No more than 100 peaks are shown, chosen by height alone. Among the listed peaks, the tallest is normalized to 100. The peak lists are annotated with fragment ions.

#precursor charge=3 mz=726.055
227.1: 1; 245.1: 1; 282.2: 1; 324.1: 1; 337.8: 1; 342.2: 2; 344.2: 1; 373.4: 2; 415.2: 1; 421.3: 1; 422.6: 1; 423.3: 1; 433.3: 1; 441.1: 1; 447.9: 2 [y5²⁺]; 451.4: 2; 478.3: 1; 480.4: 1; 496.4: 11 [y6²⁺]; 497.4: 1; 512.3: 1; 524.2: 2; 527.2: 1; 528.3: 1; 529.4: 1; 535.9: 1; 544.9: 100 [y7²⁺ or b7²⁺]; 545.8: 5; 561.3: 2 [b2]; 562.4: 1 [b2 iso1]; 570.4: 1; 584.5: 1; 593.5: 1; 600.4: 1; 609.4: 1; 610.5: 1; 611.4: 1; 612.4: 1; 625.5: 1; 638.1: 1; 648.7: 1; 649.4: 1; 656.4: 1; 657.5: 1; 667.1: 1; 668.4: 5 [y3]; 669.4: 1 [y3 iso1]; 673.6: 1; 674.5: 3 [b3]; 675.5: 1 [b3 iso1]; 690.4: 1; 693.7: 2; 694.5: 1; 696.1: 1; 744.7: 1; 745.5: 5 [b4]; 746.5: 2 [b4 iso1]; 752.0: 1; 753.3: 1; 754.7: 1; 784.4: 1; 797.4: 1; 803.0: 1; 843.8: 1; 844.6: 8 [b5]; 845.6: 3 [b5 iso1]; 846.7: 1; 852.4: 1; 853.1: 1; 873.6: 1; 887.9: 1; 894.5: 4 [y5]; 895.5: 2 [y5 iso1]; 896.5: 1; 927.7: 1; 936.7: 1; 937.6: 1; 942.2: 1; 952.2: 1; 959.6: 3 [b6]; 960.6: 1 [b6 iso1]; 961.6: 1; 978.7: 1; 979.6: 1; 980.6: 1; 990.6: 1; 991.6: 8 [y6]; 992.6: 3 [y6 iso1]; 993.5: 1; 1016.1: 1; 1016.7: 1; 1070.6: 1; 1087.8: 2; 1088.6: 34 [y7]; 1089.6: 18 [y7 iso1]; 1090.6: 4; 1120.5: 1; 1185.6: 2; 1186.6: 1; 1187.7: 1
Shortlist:
  [+304.2054]-QQIAVDEPPPEGC[+57.0215]K[+304.2054] [firm]
Modified residues: an iTRAQ 8-plex tag on the N-terminus, carbamidomethylation on C13 and an iTRAQ 8-plex tag on K14; Elemental formula: C80[13C]14H154N24[15N]2O30S; Theoretical neutral mass: 2175.1455 Da; Share of listed intensity explained: 77%; Bond coverage: 9 of 13; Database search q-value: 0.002; Precursor neutral mass: 2175.143 Da; Cleavage: one end was not made by the enzyme; Order not fixed by the main ion series: Q1-Q2, P10-E11, G12-K14

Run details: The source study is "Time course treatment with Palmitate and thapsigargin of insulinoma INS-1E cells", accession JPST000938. The origin of the sample is Rattus rattus. Sample conditions: material: INS-1E insulinoma cells; strain: INS-1E. Proteins were cut into peptides with trypsin. The instrument was LTQ Orbitrap Velos, and the fragmentation method was CID. The fragment scans are low resolution (about ±0.5 m/z).